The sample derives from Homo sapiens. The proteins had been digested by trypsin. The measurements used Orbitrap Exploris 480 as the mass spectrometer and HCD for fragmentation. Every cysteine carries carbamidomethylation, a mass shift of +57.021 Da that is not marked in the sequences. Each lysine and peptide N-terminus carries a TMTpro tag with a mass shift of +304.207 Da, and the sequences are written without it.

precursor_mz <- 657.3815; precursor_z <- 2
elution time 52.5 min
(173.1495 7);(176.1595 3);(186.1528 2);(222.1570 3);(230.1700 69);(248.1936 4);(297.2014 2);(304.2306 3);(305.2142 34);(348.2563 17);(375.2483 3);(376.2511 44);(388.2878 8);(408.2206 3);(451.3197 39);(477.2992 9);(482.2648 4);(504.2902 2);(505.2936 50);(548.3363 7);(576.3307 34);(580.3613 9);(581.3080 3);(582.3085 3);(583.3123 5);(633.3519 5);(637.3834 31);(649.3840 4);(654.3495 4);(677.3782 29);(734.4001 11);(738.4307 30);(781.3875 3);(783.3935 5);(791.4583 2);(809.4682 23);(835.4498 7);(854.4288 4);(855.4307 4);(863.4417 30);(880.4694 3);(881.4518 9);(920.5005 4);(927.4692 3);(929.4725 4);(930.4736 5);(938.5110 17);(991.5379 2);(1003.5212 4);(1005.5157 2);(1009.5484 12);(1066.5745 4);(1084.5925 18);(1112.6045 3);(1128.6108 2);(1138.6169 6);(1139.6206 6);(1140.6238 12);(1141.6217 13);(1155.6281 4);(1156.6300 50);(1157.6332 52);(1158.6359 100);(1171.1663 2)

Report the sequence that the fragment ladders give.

From precursor m/z 657.3815 and charge 2+, the neutral mass comes to 1312.748 Da.

Beginning at water plus a proton (19.018), read the y ions from the C-terminus:
y1 451.3197: +432.3019 = K(+304.21)
y2 580.3613: +129.0416 = E
y3 637.3834: +57.0221 = G
y4 738.4307: +101.0473 = T
y5 809.4682: +71.0375 = A
y6 938.5110: +129.0428 = E
Spacing between the final y ion and MH+: 375.24 = A with the terminal +304.21

From a start of one proton (1.007), the b ions read from the N-terminal end:
b1 376.2511: +375.2438 = A with the terminal +304.21
b2 505.2936: +129.0425 = E
b3 576.3307: +71.0371 = A
b4 677.3782: +101.0475 = T
b5 734.4001: +57.0219 = G
b6 863.4417: +129.0416 = E
Gap between the last b ion and the whole peptide (MH+, less water): 432.30 = K(+304.21)

matched_peptide = AEATGEK; calculated_mass = 1312.748 Da.

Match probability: 99%
Identified fragments:
- 305.2142: intact tag
- 348.2563: a1
- 376.2511: b1
- 451.3197: y1
- 477.2992: a2
- 505.2936: b2
- 548.3363: a3
- 576.3307: b3
- 580.3613: y2
- 637.3834: y3
- 649.3840: a4
- 677.3782: b4
- 734.4001: b5
- 738.4307: y4
- 791.4583: y5-H2O
- 809.4682: y5
- 835.4498: a6
- 863.4417: b6
- 920.5005: y6-H2O
- 938.5110: y6